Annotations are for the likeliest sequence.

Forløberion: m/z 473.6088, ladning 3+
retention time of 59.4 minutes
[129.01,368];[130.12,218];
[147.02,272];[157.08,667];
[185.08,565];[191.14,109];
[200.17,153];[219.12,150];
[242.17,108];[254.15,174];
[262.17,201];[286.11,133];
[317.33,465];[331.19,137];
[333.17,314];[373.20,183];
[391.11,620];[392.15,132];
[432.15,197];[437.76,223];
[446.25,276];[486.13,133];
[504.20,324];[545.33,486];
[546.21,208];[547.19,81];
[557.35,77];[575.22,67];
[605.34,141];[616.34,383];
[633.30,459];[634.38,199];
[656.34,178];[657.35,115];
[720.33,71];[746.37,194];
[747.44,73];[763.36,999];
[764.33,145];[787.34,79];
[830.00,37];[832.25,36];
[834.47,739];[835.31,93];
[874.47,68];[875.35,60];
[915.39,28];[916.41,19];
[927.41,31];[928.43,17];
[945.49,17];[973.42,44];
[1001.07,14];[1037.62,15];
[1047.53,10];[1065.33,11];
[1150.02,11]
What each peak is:
ion	m/z
y1 +K	147.02
y2 +D	262.17
y3 +A	333.17
y4 +L	446.25
y5 +V	545.33
y8 +EIQ	915.39
b2 +PR	254.15
b3 +H	391.11
b4 +I	504.20
b5 +E	633.30
b5^2	317.33
b6 +I	746.37
b7 +Q	874.47
b7^2	437.76
b8 +V	973.42
y1-H2O	129.01
y6-NH3	656.34
b3-H2O	373.20
b5-NH3	616.34
a5	605.34
b3 13C	392.15
y5 13C	546.21
b5 13C	634.38
b6 13C	747.44
y8 13C	916.41
Candidates:
1. PRHIEIQVLADK (0.99)
Modified residues: none; Formula: C63H107N19O18; Theoretical neutral mass: 1417.8041 Da; Precursor mass error: +0.3 ppm; Backbone bonds with an ion: 10 of 11; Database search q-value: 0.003; Source protein: Propionyl-CoA carboxylase alpha chain, mitochondrial (pcca.L, A0A1L8HH71); Protein's organism: Xenopus laevis

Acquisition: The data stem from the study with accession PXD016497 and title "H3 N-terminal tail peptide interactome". The sample is from Xenopus laevis. Recorded for this sample: material: egg extract; extract: biotinylated H3.3 N-terminal tail peptide pull-down, streptavidin beads. Peptides were produced with trypsin as the protease. Instrument: Orbitrap Fusion, HCD. Fragment masses are of low resolution, good to about 0.5 m/z.